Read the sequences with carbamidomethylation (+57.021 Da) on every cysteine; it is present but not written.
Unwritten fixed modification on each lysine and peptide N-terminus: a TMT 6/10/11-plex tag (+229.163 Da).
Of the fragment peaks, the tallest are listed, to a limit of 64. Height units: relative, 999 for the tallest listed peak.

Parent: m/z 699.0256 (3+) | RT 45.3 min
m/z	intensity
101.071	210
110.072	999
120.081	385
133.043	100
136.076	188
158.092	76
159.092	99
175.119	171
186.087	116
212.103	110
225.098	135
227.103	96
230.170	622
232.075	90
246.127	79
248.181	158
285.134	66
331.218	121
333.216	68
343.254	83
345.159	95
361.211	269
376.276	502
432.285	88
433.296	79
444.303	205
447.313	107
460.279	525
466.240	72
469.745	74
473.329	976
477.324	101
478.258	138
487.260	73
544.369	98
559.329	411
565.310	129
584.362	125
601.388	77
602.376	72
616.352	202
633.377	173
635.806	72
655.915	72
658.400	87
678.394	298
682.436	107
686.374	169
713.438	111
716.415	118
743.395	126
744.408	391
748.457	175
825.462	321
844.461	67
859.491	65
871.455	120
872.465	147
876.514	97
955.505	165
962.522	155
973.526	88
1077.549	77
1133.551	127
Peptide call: MVPEGQFDHFLVQYR (confident)
Calculated mass: 2094.0560 Da | Error: -0.5 ppm | Matched intensity: 45% | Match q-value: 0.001 | From protein: Tenascin-X (TNXB, P22105) | Protein's organism: Homo sapiens | Cleavage: one end was not made by the enzyme | Order not fixed by the main ion series: P3-E4, Q13-Y14
Ion assignments: immonium H = 110.07; intact tag = 230.17; b2 = 460.28; immonium F = 120.08; y6 = 825.46; y5 = 678.39; b1 = 361.21; immonium Q = 101.07; immonium Y = 136.08; y1 = 175.12; b4 = 686.37; y7 = 962.52; y4 = 565.31; b8 = 1133.55; b5 = 743.40; b6 = 871.46; a2 = 432.29; y8 = 1077.55; y1-NH3 = 158.09; b9^2 = 635.81; y3 = 466.24; a1 = 333.22

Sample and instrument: Organism: Homo sapiens. Sample details: run type: fraction series; material: synovial tissue; mixed groups: rheumatoid arthritis pools and osteoarthritis pools; extract: high pH reversed-phase peptide fraction. Cleavage enzyme: trypsin. The mass spectrometer used was Q Exactive, with HCD as the fragmentation method.